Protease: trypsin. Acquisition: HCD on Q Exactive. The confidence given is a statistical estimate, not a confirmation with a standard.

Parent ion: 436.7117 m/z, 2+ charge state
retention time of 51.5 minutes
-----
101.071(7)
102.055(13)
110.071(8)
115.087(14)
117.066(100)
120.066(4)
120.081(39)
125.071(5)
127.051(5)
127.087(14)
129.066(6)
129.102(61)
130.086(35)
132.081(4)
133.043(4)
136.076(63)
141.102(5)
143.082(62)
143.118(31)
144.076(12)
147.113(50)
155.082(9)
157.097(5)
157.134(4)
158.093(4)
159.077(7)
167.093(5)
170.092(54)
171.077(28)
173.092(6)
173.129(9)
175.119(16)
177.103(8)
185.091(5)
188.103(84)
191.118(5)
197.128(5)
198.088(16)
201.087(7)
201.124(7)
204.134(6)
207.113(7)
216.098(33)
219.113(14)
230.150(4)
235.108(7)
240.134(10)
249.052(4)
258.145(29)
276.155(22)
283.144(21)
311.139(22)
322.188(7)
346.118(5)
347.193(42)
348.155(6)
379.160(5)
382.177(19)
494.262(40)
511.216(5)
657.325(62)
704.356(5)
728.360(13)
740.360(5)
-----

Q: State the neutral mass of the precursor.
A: Using (m/z − 1.00728) × 2, the mass is 871.409 Da.

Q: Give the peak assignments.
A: y1 +K at 147.113; y2 +E at 276.155; y3 +A at 347.193; y4 +F at 494.262; y5 +Y at 657.325; y6 +A at 728.360; b2 +[+57.0215]-SA at 216.098; b3 +Y at 379.160; y1-H2O at 129.102; y1-NH3 at 130.086; y2-H2O at 258.145; b2-H2O at 198.088; a1 at 117.066; a2 at 188.103; int AE-CO at 173.092; int FA-CO at 191.118; int AE at 201.087; int AY-CO at 207.113; int FA at 219.113; int AY at 235.108; int YF-CO at 283.144; int YF at 311.139; int FAE at 348.155; int AYF at 382.177; int YFAE at 511.216; immonium E at 102.055; immonium F at 120.081; immonium Y at 136.076

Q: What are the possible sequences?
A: [+57.0215]-SAYFAEK
Probability: 90%

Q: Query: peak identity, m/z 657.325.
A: Ion: y5. m/z: 657.325. Corresponds to the last 5 residues (YFAEK), charge 1+.

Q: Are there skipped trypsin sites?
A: Zero missed sites.